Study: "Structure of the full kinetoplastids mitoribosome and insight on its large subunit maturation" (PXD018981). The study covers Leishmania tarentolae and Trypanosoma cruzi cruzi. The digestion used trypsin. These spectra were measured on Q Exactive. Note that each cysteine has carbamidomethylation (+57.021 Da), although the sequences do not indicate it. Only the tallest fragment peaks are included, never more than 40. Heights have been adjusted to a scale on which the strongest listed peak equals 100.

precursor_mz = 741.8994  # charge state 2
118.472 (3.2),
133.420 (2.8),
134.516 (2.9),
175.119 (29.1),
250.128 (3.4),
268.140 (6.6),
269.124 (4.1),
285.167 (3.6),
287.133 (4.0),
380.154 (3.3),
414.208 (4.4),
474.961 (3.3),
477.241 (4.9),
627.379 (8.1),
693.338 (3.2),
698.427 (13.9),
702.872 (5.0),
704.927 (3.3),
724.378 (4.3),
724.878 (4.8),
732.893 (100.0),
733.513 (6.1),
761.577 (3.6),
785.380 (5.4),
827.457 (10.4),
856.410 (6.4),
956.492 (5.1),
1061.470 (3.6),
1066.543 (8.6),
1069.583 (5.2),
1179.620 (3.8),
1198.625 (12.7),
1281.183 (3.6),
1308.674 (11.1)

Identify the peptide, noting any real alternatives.
QRELEEAPLIER, very strong

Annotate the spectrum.
| m/z | ion |
|---|---|
| 175.119 | y1 |
| 268.140 | b2-17 |
| 285.167 | b2 |
| 287.133 | y2-17 |
| 414.208 | b3 |
| 477.241 | b8^2 |
| 627.379 | y5 |
| 698.427 | y6 |
| 732.893 | parent-18^2 |
| 785.380 | b6 |
| 827.457 | y7 |
| 856.410 | b7 |
| 956.492 | y8 |
| 1066.543 | b9 |
| 1069.583 | y9 |
| 1179.620 | b10 |
| 1198.625 | y10 |
| 1308.674 | b11 |

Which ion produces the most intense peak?
m/z 732.893: parent-18^2, the whole peptide after loss of water.